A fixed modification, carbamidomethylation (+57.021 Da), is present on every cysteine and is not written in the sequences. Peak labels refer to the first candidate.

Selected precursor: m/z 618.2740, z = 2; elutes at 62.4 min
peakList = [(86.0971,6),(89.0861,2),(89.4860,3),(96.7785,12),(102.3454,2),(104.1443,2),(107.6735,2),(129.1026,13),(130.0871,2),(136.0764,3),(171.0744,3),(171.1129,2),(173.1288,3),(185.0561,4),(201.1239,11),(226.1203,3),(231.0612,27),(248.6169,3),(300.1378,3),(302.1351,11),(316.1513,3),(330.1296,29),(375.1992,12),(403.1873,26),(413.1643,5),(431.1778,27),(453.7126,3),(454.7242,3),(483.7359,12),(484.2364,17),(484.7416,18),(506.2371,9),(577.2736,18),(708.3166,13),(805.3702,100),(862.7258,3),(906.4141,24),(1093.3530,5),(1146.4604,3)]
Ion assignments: 805.3702 [y(8)+] | 330.1296 [b(3)+] | 231.0612 [b(2)+] | 431.1778 [b(4)+] | 403.1873 [y(8)++] | 906.4141 [y(9)+] | 577.2736 [y(6)+] | 129.1026 [y(1)-H2O+] | 708.3166 [y(7)+] | 375.1992 [y(4)+] | 201.1239 [internal VT] | 302.1351 [a(3)+] | 506.2371 [y(5)+] | 413.1643 [b(4)-H2O+] | 300.1378 [internal PMA] | 316.1513 [internal DVT] | 453.7126 [y(9)++] | 173.1288 [internal VT-CO] | 130.0871 [y(1)-NH3+]
Best candidate: DDVTPMAMGGNK
Probability: 99%
Other possibilities: none
Theoretical neutral mass: 1234.5322 Da
Intensity explained: 76%
Bonds covered: 7 of 11
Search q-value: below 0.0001
From protein: D-cysteine desulfhydrase (dcyD, Q8XBC7)
Neutral mass: 1234.533 Da
Order not fixed by the main ion series: G9-K12

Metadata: The study's record names Escherichia coli and Bacillus subtilis subsp. subtilis 6051-HGW. Conditions of this sample: strain: K12; material: cells; medium: M9 minimal medium with glucose; treatment: glucose-2-13C labeling; dose: 0% 13C2 glucose (natural abundance). Peptides were generated by digestion with trypsin. Peptides were fragmented with HCD and the spectra were recorded on Q Exactive Plus.